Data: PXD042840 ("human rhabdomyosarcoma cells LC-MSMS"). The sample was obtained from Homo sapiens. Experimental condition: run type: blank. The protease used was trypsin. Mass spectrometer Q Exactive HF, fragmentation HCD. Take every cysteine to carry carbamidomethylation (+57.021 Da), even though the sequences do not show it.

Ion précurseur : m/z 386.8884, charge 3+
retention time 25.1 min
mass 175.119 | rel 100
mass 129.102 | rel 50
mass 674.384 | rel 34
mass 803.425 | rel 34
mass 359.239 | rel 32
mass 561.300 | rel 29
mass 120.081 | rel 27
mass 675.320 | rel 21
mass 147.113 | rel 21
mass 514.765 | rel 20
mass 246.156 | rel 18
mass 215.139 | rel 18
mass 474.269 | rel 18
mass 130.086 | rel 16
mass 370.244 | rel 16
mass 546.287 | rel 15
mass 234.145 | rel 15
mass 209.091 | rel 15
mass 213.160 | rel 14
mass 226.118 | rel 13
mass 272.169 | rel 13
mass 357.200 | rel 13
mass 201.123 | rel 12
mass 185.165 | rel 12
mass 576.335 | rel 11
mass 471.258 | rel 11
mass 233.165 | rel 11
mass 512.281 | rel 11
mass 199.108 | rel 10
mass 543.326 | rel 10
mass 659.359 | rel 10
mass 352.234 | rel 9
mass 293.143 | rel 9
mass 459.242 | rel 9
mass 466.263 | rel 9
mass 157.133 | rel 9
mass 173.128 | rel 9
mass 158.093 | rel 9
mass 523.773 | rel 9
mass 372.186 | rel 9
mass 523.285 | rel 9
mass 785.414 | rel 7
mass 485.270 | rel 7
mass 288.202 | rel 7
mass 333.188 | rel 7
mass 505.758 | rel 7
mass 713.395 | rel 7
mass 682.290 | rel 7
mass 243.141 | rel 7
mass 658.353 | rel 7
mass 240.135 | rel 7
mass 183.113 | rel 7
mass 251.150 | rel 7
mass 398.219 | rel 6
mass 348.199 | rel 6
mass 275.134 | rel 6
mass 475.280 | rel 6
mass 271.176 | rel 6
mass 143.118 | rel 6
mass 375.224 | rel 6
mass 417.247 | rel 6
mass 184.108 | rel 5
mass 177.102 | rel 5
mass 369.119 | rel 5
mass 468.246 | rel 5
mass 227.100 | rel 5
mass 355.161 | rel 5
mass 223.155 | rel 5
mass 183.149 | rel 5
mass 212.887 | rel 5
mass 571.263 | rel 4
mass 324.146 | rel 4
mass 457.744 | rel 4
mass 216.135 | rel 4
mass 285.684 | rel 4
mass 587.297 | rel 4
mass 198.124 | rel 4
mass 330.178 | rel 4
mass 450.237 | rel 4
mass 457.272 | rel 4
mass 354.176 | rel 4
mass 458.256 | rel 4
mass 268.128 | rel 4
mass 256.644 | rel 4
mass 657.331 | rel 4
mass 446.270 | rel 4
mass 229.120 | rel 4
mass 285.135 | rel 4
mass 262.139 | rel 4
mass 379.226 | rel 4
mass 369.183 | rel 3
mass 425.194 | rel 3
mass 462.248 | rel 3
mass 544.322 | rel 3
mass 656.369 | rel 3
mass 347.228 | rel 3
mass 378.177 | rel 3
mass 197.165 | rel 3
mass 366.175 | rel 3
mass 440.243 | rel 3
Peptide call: INKELSDLAR
How sure: secure
Could also be: none
Chemical formula: C49H87N15O17 | Monoisotopic mass: 1157.6404 Da | Share of listed intensity explained: 32% | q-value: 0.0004
Assignments: 175.12 -> y1; 674.38 -> y6; 803.43 -> y7; 359.24 -> y3; 561.30 -> y5; 246.16 -> y2; 474.27 -> y4; 466.26 -> y8²⁺; 158.09 -> y1-NH3; 372.19 -> internal-NKE; 523.29 -> y9²⁺; 785.41 -> y7-H2O; 485.27 -> b4; 243.14 -> b4²⁺; 468.25 -> b4-NH3; 354.18 -> internal-NKE-H2O; 656.37 -> y6-H2O
Likely also present: LDPITGR (2+), giving 229.12 -> b2; 333.19 -> y3; 446.27 -> y4; 543.33 -> y5; 658.35 -> y6